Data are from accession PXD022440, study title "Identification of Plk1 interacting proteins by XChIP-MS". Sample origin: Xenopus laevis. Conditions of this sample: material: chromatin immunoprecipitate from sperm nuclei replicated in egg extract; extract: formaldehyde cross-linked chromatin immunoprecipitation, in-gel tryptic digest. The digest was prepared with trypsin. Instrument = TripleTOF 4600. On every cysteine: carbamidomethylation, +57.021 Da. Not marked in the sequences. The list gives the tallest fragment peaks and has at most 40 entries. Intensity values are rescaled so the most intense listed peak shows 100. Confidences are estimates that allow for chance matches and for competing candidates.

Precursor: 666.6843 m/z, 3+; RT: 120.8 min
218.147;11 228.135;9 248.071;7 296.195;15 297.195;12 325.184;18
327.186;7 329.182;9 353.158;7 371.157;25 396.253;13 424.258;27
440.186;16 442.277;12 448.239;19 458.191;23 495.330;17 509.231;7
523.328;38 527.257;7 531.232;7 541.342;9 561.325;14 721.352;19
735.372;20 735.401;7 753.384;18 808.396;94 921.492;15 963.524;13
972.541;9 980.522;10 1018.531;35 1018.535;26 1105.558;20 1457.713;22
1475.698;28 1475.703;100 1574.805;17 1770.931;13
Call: AGVPVVPGTDSPISCLTEAK (near certain, 99%)
Modified residues: only the fixed ones; Intensity explained: 68%; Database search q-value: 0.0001; Organism: Xenopus laevis; Precursor neutral mass: 1997.031 Da; Residues the ladder does not order: A1-V3, P7-D10, P12-I13, T17-E18, A19-K20
Peak annotations: y2 = 218.147 | b3 = 228.135 | internal SC = 248.071 | internal VPV = 296.195 | a4 = 297.195 | b4 = 325.184 | y3-H2O = 329.182 | internal PGTD = 371.157 | b5 = 424.258 | y4 = 448.239 | internal PGTDS = 458.191 | a6 = 495.330 | b6 = 523.328 | y5 = 561.325 | y6 = 721.352 | y7 = 808.396 | b11 = 980.522 | y9 = 1018.531 | y10 = 1105.558 | y14-H2O = 1457.713 | y14 = 1475.703